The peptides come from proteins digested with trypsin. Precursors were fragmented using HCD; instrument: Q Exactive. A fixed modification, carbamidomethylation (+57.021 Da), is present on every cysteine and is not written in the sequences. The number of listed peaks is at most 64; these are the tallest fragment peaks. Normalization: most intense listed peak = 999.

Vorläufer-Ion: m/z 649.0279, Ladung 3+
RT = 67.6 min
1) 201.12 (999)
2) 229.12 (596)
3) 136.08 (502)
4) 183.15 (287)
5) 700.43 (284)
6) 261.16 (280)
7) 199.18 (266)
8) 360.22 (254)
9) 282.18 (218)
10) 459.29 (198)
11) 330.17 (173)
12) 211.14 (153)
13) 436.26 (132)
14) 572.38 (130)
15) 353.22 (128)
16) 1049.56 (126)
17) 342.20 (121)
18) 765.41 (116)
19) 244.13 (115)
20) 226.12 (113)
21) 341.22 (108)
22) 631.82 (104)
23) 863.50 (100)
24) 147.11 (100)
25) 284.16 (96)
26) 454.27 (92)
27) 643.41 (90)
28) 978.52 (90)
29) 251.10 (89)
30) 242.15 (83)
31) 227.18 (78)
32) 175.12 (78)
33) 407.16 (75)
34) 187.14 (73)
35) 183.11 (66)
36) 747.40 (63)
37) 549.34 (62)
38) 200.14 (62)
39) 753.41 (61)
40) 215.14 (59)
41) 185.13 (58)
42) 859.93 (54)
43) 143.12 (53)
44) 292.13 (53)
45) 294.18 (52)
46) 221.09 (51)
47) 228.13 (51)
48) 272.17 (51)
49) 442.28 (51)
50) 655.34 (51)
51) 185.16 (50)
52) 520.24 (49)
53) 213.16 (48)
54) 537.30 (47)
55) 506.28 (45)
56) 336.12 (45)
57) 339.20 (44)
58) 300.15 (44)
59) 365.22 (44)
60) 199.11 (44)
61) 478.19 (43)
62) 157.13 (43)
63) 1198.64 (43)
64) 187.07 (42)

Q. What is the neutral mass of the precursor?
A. 1944.062 Da = 3 × (m/z − 1.00728).

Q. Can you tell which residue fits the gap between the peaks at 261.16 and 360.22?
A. It works out to 99.06, which fits valine (V) (residue mass 99.07).

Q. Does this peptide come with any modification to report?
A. No.

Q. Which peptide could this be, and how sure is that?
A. DLTPIAATIADYGAIVVNK
Estimated confidence: 99%

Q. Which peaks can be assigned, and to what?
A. a2 201.12 | b2 229.12 | imm Y 136.08 | int. PI-CO 183.15 | y7 700.43 | y2 261.16 | y3 360.22 | int. PIA 282.18 | y4 459.29 | b3 330.17 | int. PI 211.14 | y5 572.38 | int. PIAA 353.22 | y10 1049.56 | b8-H2O 765.41 | y2-NH3 244.13 | int. GAIV 341.22 | y8 863.50 | y1 147.11 | int. PIAAT 454.27 | y6 643.41 | y9 978.52 | int. GAI 242.15 | int. ADYG 407.16 | int. LT-CO 187.14 | int. LT 215.14 | int. IA 185.13 | int. YGA 292.13 | int. YG 221.09 | int. IV-CO 185.16 | int. IV 213.16 | int. DYG 336.12 | int. IAD 300.15 | int. TP 199.11 | int. IA-CO 157.13 | int. AD 187.07

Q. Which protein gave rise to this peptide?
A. Exported protein (VSAL_I2192, B6EIK7), residues 117 to 135.

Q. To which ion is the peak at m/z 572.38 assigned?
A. What appears at m/z 572.38 is y5, namely the last 5 residues (IVVNK), charge 1+.

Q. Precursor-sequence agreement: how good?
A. From the calculated m/z, 649.0262, an error of +2.6 ppm follows.